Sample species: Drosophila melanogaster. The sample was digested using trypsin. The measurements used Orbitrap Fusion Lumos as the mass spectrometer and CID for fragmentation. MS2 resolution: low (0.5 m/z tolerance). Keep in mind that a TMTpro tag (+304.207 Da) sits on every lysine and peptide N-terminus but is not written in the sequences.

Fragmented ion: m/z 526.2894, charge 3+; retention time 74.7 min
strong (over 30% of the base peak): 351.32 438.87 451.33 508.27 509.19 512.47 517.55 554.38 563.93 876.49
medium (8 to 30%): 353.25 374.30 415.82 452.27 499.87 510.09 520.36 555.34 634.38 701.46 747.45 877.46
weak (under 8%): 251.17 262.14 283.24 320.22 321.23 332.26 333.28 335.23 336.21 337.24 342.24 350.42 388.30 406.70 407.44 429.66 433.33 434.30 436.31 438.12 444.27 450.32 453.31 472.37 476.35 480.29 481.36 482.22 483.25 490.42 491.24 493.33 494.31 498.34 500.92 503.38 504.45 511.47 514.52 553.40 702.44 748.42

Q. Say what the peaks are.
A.
mz,ion
451.33,y1
554.38,y2
701.46,y3
351.32,y3^2+
415.82,y4^2+
472.37,y5^2+
508.27,y6^2+
634.38,b3
747.45,b4
374.30,b4^2+
876.49,b5
438.87,b5^2+
512.47,b6^2+
563.93,b7^2+
433.33,y1-H2O
520.36,parent-H2O^3+
452.27,y1 isotope
555.34,y2 isotope
702.44,y3 isotope
748.42,b4 isotope
877.46,b5 isotope

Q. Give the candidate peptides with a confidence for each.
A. EEALEFCK
Chance of being right: 99%

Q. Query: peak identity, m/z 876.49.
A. m/z 876.49 is identified as b5, representing the first 5 residues (EEALE), charge 1+.

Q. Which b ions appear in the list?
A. b3, b4, b5, b6 and b7.